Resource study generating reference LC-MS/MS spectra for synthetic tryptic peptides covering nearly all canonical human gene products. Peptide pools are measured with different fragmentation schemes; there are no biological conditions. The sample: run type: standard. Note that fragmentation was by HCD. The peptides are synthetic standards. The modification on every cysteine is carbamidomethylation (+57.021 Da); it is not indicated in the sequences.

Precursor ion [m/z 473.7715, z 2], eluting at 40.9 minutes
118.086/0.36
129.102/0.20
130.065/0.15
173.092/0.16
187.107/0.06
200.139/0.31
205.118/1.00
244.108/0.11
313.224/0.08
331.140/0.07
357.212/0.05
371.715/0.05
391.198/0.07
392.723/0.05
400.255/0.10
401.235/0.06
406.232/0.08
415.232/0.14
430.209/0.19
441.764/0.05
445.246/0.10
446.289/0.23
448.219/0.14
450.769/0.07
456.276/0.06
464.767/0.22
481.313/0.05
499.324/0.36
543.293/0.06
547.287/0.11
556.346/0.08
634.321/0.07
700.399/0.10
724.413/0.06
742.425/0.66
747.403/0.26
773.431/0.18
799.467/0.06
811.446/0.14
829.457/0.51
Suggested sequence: AKLSVGWSV 99%
Modified residues: none
Mass error: +0.1 ppm
Matched intensity: 77%
Cleavages seen: 7 of 8
Ions assigned:
y1 118.086
y2-H2O 187.107
b2 200.139
y2 205.118
GW internal 244.108
b3 313.224
GWS internal 331.140
LSVG internal 357.212
b7^2 371.715
y3 391.198
b4 400.255
b8^2 415.232
y4-H2O 430.209
y4 448.219
prec-H2O^2 464.767
b5-H2O 481.313
b5 499.324
y5 547.287
b6 556.346
y6 634.321
b7-H2O 724.413
b7 742.425
y7 747.403
b8-H2O 811.446
b8 829.457